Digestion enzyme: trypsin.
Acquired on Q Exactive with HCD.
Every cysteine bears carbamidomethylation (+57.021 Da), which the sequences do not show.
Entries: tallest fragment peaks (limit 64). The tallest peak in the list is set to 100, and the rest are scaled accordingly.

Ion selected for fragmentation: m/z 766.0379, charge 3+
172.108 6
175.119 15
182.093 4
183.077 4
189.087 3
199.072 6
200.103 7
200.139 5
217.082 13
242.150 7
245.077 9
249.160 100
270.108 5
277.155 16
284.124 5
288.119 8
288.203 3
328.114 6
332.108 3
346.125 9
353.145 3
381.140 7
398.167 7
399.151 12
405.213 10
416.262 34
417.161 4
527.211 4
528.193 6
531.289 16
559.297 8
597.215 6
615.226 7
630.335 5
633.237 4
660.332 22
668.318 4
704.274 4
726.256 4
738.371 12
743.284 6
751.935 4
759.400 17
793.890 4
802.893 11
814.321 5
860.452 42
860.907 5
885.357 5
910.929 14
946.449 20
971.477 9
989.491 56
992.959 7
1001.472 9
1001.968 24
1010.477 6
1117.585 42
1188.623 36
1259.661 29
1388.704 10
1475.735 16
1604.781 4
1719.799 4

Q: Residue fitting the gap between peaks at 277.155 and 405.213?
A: With a residue mass of 128.059, glutamine (Q) matches the gap of 128.058.

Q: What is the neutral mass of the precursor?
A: The m/z less the proton mass (1.00728), all multiplied by 3, is 2295.092 Da.

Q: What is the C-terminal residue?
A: R, that is, arginine.

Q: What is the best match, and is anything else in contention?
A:
* YIQATDESEASAEQVEEKLR - probable
* YIQATDESEAASEQVEEKLR - unlikely
The peaks leave doubt about the order of one residue pair.

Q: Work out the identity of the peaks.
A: 172.11 (internal-QA-CO), 175.12 (y1+), 189.09 (internal-TD-CO), 199.07 (internal-TD-H2O), 200.10 (internal-QA), 200.14 (y3-NH3++), 217.08 (internal-TD), 242.15 (internal-IQ), 245.08 (internal-DE), 249.16 (a2+), 270.11 (internal-ATD-H2O), 277.16 (b2+), 288.12 (internal-ATD), 288.20 (y2+), 328.11 (internal-TDE-H2O), 332.11 (internal-DES), 346.13 (internal-TDE), 405.21 (b3+), 417.16 (internal-ATDE), 630.34 (y11++), 738.37 (y13++), 793.89 (y14-H2O++), 802.89 (y14++), 910.93 (y16++), 946.45 (y17++), 1001.47 (y18-H2O++), 1001.97 (y18-NH3++), 1010.48 (y18++), 1188.62 (y10+), 1259.66 (y11+), 1388.70 (y12+), 1475.74 (y13+), 1604.78 (y14+), 1719.80 (y15+)

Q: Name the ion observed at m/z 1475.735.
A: The peak at m/z 1475.735 is assigned to y13+, which represents the last 13 residues (SEASAEQVEEKLR), charge 1+.

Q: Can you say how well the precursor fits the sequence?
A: The calculated m/z comes out at 766.0362, for an error of +2.3 ppm.